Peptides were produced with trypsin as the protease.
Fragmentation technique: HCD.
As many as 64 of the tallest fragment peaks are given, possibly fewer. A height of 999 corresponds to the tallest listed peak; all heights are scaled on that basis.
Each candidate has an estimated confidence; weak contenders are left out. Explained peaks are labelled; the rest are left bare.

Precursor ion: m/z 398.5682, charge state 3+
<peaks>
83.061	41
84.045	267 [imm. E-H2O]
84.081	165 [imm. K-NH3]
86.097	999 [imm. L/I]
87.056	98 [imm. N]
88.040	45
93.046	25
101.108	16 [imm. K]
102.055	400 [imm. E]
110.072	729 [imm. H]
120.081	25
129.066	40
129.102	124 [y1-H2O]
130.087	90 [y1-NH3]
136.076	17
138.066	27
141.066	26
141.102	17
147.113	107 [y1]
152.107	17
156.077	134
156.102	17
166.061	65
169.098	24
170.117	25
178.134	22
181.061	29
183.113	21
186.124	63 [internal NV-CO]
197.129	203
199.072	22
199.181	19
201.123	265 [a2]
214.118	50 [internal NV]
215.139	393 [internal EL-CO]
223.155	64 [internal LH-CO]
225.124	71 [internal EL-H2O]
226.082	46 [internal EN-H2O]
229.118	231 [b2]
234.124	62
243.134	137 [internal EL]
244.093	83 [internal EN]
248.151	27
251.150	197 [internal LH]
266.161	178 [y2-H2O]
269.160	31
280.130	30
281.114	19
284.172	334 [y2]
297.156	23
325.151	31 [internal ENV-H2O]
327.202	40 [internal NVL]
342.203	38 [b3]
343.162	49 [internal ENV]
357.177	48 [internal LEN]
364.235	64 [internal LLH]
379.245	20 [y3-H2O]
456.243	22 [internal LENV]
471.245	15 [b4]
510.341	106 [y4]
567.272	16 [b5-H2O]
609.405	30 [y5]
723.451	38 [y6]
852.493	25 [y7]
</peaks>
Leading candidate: VELENVLLHK, 99%
Modifications: none
Formula: C54H92N14O16
Mass error: +1.0 ppm
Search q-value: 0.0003
Precursor neutral mass: 1192.683 Da
Stretches of unproven order: V1-E2